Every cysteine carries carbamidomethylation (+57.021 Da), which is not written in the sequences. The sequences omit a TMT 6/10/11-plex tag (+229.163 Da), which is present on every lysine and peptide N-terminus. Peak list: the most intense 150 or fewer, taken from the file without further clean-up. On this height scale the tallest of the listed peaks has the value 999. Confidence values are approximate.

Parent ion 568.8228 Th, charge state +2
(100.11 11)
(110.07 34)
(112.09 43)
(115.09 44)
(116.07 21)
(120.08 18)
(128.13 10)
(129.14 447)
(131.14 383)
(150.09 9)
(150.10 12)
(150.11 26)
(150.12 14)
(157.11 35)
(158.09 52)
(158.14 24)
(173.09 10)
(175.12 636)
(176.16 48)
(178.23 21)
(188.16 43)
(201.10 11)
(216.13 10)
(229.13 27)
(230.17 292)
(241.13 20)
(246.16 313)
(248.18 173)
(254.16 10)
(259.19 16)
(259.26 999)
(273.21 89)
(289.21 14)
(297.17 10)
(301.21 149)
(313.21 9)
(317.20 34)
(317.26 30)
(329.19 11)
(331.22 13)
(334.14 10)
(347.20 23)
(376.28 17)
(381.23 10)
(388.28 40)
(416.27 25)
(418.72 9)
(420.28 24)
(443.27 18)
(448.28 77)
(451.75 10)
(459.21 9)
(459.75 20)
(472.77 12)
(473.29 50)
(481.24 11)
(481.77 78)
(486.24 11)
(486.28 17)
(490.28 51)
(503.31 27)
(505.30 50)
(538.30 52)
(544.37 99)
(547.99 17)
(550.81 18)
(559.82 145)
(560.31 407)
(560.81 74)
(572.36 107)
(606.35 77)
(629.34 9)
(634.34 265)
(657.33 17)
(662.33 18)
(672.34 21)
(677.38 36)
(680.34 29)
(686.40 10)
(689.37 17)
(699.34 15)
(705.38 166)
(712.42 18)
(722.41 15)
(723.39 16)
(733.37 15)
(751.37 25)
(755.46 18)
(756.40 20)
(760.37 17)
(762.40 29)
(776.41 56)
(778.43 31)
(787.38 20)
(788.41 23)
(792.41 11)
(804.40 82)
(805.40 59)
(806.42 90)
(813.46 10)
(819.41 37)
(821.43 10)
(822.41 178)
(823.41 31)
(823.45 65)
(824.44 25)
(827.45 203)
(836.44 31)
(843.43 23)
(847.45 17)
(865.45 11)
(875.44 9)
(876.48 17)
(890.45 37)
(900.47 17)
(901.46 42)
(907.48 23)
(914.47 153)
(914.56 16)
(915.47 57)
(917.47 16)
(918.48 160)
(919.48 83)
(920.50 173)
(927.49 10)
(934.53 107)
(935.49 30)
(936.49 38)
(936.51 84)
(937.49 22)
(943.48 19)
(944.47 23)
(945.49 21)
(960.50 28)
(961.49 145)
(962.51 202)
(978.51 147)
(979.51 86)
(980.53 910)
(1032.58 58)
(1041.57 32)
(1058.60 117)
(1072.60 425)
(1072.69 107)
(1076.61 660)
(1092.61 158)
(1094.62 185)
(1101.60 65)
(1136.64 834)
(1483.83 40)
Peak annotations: 112.09 is immonium R-NH3; 120.08 is immonium F; 128.13 is reporter ion; 129.14 is reporter ion; 131.14 is reporter ion; 157.11 is y1-H2O; 158.09 is y1-NH3; 175.12 is y1; 230.17 is whole tag; 273.21 is a1; 301.21 is b1; 313.21 is y2-H2O; 329.19 is internal ATR; 331.22 is y2; 334.14 is internal FGE; 418.72 is y7 2+; 420.28 is a2; 448.28 is b2; 472.77 is b7-H2O 2+; 481.77 is b7 2+; 486.28 is y4-NH3; 503.31 is y4; 505.30 is b3; 559.82 is parent-H2O 2+; 560.31 is parent-NH3 2+; 560.81 is parent-NH3 2+ iso1; 606.35 is a4; 634.34 is b4; 672.34 is y6-NH3; 677.38 is a5; 689.37 is y6; 705.38 is b5; 778.43 is a6; 788.41 is b6-H2O; 806.42 is b6; 819.41 is y7-NH3; 836.44 is y7; 945.49 is b7-NH3; 1136.64 is parent
Putative peptide: AFGEATRR
Certainty: very strong
Alternative assignments: none
PTMs: only the fixed ones
Share of listed intensity explained: 37%
Cleavages seen: 7 of 7
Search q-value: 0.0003
From protein: Probable NADH-dependent flavin oxidoreductase YqiG (yqiG, P54524)
Precursor neutral mass: 1135.631 Da
Order not shown by the fragments: none

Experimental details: Taxonomy: Bacillus subtilis PY79. Sample conditions: strain: PY79; material: mature spores; extract: high pH reversed-phase peptide fraction; fraction: 5. Protein cleavage by trypsin. MS used: Orbitrap Fusion.